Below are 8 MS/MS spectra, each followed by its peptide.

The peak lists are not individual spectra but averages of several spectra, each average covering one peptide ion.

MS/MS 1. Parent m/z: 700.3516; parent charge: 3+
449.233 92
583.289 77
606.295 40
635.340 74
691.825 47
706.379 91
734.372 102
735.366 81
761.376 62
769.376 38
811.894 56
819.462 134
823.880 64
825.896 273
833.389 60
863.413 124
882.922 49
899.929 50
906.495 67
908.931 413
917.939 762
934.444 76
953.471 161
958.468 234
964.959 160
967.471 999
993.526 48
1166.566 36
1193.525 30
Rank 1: AVLVDHALSSGDAEREPSVF
Probability: 99%
Modifications: none; Elemental formula: C91H143N25O32; Intensity explained: 87%; Cleavages seen: 13 of 19
Peak annotations:
449.233 92 y4
583.289 77 b12++
606.295 40 unassigned
635.340 74 b6
691.825 47 unassigned
706.379 91 b7
734.372 102 y6
735.366 81 y6 isotope
761.376 62 b15++
769.376 38 unassigned
811.894 56 unassigned
819.462 134 b8
823.880 64 unassigned
825.896 273 b16++
833.389 60 unassigned
863.413 124 y7
882.922 49 unassigned
899.929 50 unassigned
906.495 67 b9
908.931 413 b18-H2O++
917.939 762 b18++
934.444 76 y8
953.471 161 unassigned
958.468 234 b19-H2O++
964.959 160 y18++
967.471 999 b19++
993.526 48 b10
1166.566 36 unassigned
1193.525 30 y11

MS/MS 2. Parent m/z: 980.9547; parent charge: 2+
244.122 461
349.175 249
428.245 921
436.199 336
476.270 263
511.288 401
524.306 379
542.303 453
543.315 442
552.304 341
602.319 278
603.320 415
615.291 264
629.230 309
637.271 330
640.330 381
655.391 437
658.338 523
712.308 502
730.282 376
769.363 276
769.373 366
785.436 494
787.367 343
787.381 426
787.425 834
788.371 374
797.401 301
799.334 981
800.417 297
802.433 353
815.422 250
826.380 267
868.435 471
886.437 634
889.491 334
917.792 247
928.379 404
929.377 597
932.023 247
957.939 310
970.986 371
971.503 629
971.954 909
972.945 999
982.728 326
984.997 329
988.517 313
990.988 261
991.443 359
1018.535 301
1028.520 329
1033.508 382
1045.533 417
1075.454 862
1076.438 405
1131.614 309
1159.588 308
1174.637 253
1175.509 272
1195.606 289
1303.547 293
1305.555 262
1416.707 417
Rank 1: AATLATEEVFESFESDSK
Probability: 99%
Modifications: none; Elemental formula: C85H129N19O34; Intensity explained: 37%; Cleavages seen: 10 of 17
Peak annotations:
244.122 461 b3
349.175 249 y3
428.245 921 b5
436.199 336 y4
476.270 263 unassigned
511.288 401 b6-H2O
524.306 379 unassigned
542.303 453 unassigned
543.315 442 unassigned
552.304 341 unassigned
602.319 278 unassigned
603.320 415 unassigned
615.291 264 unassigned
629.230 309 unassigned
637.271 330 unassigned
640.330 381 b7-H2O
655.391 437 unassigned
658.338 523 b7
712.308 502 y6
730.282 376 unassigned
769.363 276 unassigned
769.373 366 b8-H2O
785.436 494 unassigned
787.367 343 unassigned
787.381 426 b8
787.425 834 unassigned
788.371 374 b8 isotope
797.401 301 unassigned
799.334 981 y7
800.417 297 unassigned
802.433 353 unassigned
815.422 250 unassigned
826.380 267 unassigned
868.435 471 b9-H2O
886.437 634 b9
889.491 334 unassigned
917.792 247 unassigned
928.379 404 y8
929.377 597 unassigned
932.023 247 unassigned
957.939 310 unassigned
970.986 371 unassigned
971.503 629 unassigned
971.954 909 precursor-H2O++
972.945 999 unassigned
982.728 326 unassigned
984.997 329 unassigned
988.517 313 unassigned
990.988 261 unassigned
991.443 359 unassigned
1018.535 301 unassigned
1028.520 329 unassigned
1033.508 382 b10
1045.533 417 unassigned
1075.454 862 y9
1076.438 405 unassigned
1131.614 309 unassigned
1159.588 308 unassigned
1174.637 253 unassigned
1175.509 272 unassigned
1195.606 289 unassigned
1303.547 293 y11
1305.555 262 unassigned
1416.707 417 unassigned

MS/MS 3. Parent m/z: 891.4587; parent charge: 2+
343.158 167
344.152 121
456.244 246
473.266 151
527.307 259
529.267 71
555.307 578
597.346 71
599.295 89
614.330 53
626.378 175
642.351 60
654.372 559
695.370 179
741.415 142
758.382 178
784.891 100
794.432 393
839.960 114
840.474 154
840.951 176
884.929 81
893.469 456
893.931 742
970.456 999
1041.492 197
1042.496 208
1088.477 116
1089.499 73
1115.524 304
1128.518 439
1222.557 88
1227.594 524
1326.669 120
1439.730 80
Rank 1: DGGILVVSAPDGPMPQTK
Probability: 90%
Modifications: none; Elemental formula: C77H128N20O26S; Intensity explained: 64%; Cleavages seen: 8 of 17
Peak annotations:
343.158 167 b4
344.152 121 unassigned
456.244 246 b5
473.266 151 y4
527.307 259 a6
529.267 71 unassigned
555.307 578 b6
597.346 71 unassigned
599.295 89 unassigned
614.330 53 unassigned
626.378 175 a7
642.351 60 unassigned
654.372 559 b7
695.370 179 unassigned
741.415 142 b8
758.382 178 y7
784.891 100 unassigned
794.432 393 b9-H2O
839.960 114 unassigned
840.474 154 unassigned
840.951 176 unassigned
884.929 81 unassigned
893.469 456 unassigned
893.931 742 unassigned
970.456 999 y9
1041.492 197 y10
1042.496 208 y10 isotope
1088.477 116 unassigned
1089.499 73 unassigned
1115.524 304 unassigned
1128.518 439 y11
1222.557 88 unassigned
1227.594 524 y12
1326.669 120 y13
1439.730 80 y14

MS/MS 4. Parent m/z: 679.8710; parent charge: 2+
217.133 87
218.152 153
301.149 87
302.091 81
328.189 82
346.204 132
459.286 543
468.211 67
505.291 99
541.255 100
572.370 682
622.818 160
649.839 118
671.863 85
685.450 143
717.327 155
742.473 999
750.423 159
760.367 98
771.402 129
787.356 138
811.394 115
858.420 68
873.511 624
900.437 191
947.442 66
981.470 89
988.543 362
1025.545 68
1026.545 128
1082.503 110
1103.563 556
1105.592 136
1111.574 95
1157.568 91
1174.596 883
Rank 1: AIADDMGLLLQAK
Probability: 99%
Modifications: none; Elemental formula: C59H103N15O19S; Intensity explained: 70%; Cleavages seen: 9 of 12
Peak annotations:
217.133 87 unassigned
218.152 153 unassigned
301.149 87 unassigned
302.091 81 ADD internal
328.189 82 y3-H2O
346.204 132 y3
459.286 543 y4
468.211 67 unassigned
505.291 99 unassigned
541.255 100 unassigned
572.370 682 y5
622.818 160 unassigned
649.839 118 unassigned
671.863 85 unassigned
685.450 143 y6
717.327 155 unassigned
742.473 999 y7
750.423 159 unassigned
760.367 98 unassigned
771.402 129 unassigned
787.356 138 b8
811.394 115 unassigned
858.420 68 unassigned
873.511 624 y8
900.437 191 b9
947.442 66 unassigned
981.470 89 unassigned
988.543 362 y9
1025.545 68 unassigned
1026.545 128 unassigned
1082.503 110 unassigned
1103.563 556 y10
1105.592 136 unassigned
1111.574 95 unassigned
1157.568 91 y11-NH3
1174.596 883 y11

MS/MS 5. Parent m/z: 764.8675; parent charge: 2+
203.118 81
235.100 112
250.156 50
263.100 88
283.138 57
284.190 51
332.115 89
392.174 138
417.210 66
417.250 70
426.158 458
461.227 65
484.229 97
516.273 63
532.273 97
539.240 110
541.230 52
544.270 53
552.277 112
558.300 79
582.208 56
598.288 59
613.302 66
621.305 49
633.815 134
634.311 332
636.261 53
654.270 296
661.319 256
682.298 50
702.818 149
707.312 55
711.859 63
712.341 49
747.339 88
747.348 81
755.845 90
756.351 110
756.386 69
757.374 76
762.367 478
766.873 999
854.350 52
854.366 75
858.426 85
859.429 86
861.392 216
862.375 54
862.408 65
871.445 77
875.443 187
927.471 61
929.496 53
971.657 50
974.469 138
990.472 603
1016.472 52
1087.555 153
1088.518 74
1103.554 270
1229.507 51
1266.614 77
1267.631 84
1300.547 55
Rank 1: DFYLDLTEDNRK
Probability: 99%
Modifications: none; Elemental formula: C67H101N17O24; Intensity explained: 48%; Cleavages seen: 8 of 11
Peak annotations:
203.118 81 unassigned
235.100 112 a2
250.156 50 unassigned
263.100 88 b2
283.138 57 unassigned
284.190 51 unassigned
332.115 89 unassigned
392.174 138 YLD internal
417.210 66 unassigned
417.250 70 y3
426.158 458 b3
461.227 65 unassigned
484.229 97 unassigned
516.273 63 unassigned
532.273 97 y4
539.240 110 b4
541.230 52 unassigned
544.270 53 unassigned
552.277 112 y9++
558.300 79 unassigned
582.208 56 unassigned
598.288 59 unassigned
613.302 66 unassigned
621.305 49 unassigned
633.815 134 y10++
634.311 332 unassigned
636.261 53 b5-H2O
654.270 296 b5
661.319 256 y5
682.298 50 unassigned
702.818 149 unassigned
707.312 55 unassigned
711.859 63 unassigned
712.341 49 unassigned
747.339 88 unassigned
747.348 81 unassigned
755.845 90 precursor-H2O++
756.351 110 precursor-NH3++
756.386 69 unassigned
757.374 76 unassigned
762.367 478 y6
766.873 999 unassigned
854.350 52 unassigned
854.366 75 unassigned
858.426 85 y7-NH3
859.429 86 y7-NH3 isotope
861.392 216 unassigned
862.375 54 unassigned
862.408 65 unassigned
871.445 77 unassigned
875.443 187 y7
927.471 61 unassigned
929.496 53 unassigned
971.657 50 unassigned
974.469 138 unassigned
990.472 603 y8
1016.472 52 unassigned
1087.555 153 unassigned
1088.518 74 unassigned
1103.554 270 y9
1229.507 51 unassigned
1266.614 77 y10
1267.631 84 y10 isotope
1300.547 55 unassigned

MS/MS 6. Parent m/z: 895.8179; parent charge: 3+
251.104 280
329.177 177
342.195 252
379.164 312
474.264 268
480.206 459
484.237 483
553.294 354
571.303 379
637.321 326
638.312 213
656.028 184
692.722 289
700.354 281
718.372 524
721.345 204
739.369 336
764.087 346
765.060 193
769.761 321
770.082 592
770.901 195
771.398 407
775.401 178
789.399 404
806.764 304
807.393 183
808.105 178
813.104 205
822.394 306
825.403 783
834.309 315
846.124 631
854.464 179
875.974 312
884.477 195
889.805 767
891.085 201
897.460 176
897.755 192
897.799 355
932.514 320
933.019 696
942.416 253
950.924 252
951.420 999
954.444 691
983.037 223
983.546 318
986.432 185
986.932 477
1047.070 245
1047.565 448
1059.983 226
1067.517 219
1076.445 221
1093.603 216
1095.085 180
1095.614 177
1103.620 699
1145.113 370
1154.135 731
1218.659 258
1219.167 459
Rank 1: DPALSTLRPPGIHGAGPLLTQITQTM
Probability: 99%
Modifications: none; Elemental formula: C118H197N33O36S; Intensity explained: 38%; Cleavages seen: 13 of 25
Peak annotations:
251.104 280 y2
329.177 177 unassigned
342.195 252 unassigned
379.164 312 y3
474.264 268 unassigned
480.206 459 y4
484.237 483 b5
553.294 354 b11++
571.303 379 unassigned
637.321 326 unassigned
638.312 213 unassigned
656.028 184 unassigned
692.722 289 unassigned
700.354 281 unassigned
718.372 524 unassigned
721.345 204 y6
739.369 336 unassigned
764.087 346 unassigned
765.060 193 unassigned
769.761 321 unassigned
770.082 592 unassigned
770.901 195 b16++
771.398 407 unassigned
775.401 178 unassigned
789.399 404 unassigned
806.764 304 unassigned
807.393 183 unassigned
808.105 178 unassigned
813.104 205 unassigned
822.394 306 y7
825.403 783 unassigned
834.309 315 unassigned
846.124 631 unassigned
854.464 179 b8
875.974 312 b18++
884.477 195 unassigned
889.805 767 precursor-H2O+++
891.085 201 unassigned
897.460 176 unassigned
897.755 192 unassigned
897.799 355 unassigned
932.514 320 b19++
933.019 696 b19++ isotope
942.416 253 unassigned
950.924 252 unassigned
951.420 999 unassigned
954.444 691 unassigned
983.037 223 b20++
983.546 318 b20++ isotope
986.432 185 unassigned
986.932 477 unassigned
1047.070 245 b21++
1047.565 448 b21++ isotope
1059.983 226 unassigned
1067.517 219 unassigned
1076.445 221 unassigned
1093.603 216 unassigned
1095.085 180 b22-NH3++
1095.614 177 unassigned
1103.620 699 b22++
1145.113 370 y22++
1154.135 731 b23++
1218.659 258 b12
1219.167 459 unassigned

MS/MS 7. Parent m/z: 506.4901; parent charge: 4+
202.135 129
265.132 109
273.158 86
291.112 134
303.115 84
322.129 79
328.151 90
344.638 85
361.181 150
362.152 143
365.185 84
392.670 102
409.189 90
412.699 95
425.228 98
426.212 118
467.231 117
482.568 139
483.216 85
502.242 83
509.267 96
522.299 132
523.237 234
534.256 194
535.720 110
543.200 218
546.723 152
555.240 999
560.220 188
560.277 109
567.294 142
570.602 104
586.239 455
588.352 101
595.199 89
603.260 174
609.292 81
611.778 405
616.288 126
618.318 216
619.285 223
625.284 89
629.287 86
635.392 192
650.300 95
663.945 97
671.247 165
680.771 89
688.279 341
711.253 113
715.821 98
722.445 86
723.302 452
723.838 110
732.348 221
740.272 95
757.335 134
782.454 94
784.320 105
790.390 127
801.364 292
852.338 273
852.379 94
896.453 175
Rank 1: C[+57.0215]YVHQLLSGLEHC[+57.0215]HNR
Probability: 99%
Modifications: carbamidomethylation on C1 and carbamidomethylation on C13; Elemental formula: C85H131N29O25S2; Intensity explained: 53%; Cleavages seen: 10 of 15
Peak annotations:
202.135 129 unassigned
265.132 109 unassigned
273.158 86 unassigned
291.112 134 unassigned
303.115 84 unassigned
322.129 79 unassigned
328.151 90 unassigned
344.638 85 b5++
361.181 150 unassigned
362.152 143 y5++
365.185 84 VHQ internal
392.670 102 b6-NH3++
409.189 90 y3-NH3
412.699 95 unassigned
425.228 98 unassigned
426.212 118 y3
467.231 117 unassigned
482.568 139 unassigned
483.216 85 y7++
502.242 83 unassigned
509.267 96 unassigned
522.299 132 unassigned
523.237 234 unassigned
534.256 194 y13+++
535.720 110 unassigned
543.200 218 unassigned
546.723 152 y9-NH3++
555.240 999 y9++
560.220 188 b4
560.277 109 unassigned
567.294 142 unassigned
570.602 104 unassigned
586.239 455 y4
588.352 101 unassigned
595.199 89 unassigned
603.260 174 y10-NH3++
609.292 81 unassigned
611.778 405 y10++
616.288 126 unassigned
618.318 216 unassigned
619.285 223 unassigned
625.284 89 unassigned
629.287 86 unassigned
635.392 192 unassigned
650.300 95 unassigned
663.945 97 unassigned
671.247 165 b5-NH3
680.771 89 unassigned
688.279 341 b5
711.253 113 unassigned
715.821 98 unassigned
722.445 86 unassigned
723.302 452 y5
723.838 110 y12-NH3++
732.348 221 y12++
740.272 95 unassigned
757.335 134 unassigned
782.454 94 unassigned
784.320 105 b6-NH3
790.390 127 unassigned
801.364 292 b6
852.338 273 y6
852.379 94 unassigned
896.453 175 b7-H2O

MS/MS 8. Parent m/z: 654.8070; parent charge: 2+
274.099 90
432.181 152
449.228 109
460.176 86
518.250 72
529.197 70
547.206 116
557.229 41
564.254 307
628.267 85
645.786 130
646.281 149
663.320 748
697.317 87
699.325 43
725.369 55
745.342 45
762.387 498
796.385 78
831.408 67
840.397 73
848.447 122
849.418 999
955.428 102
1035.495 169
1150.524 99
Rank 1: ASDWSVVDSGTGK
Probability: 99%
Modifications: none; Elemental formula: C55H85N15O22; Intensity explained: 87%; Cleavages seen: 7 of 12
Peak annotations:
274.099 90 b3
432.181 152 a4
449.228 109 y5
460.176 86 b4
518.250 72 y10++
529.197 70 b5-H2O
547.206 116 b5
557.229 41 unassigned
564.254 307 y6
628.267 85 b6-H2O
645.786 130 precursor-H2O++
646.281 149 precursor-H2O++ isotope
663.320 748 y7
697.317 87 unassigned
699.325 43 unassigned
725.369 55 unassigned
745.342 45 b7
762.387 498 y8
796.385 78 unassigned
831.408 67 y9-H2O
840.397 73 unassigned
848.447 122 unassigned
849.418 999 y9
955.428 102 unassigned
1035.495 169 y10
1150.524 99 y11

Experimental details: The biological source of the sample is Zea mays. Method used for fragmentation: CID.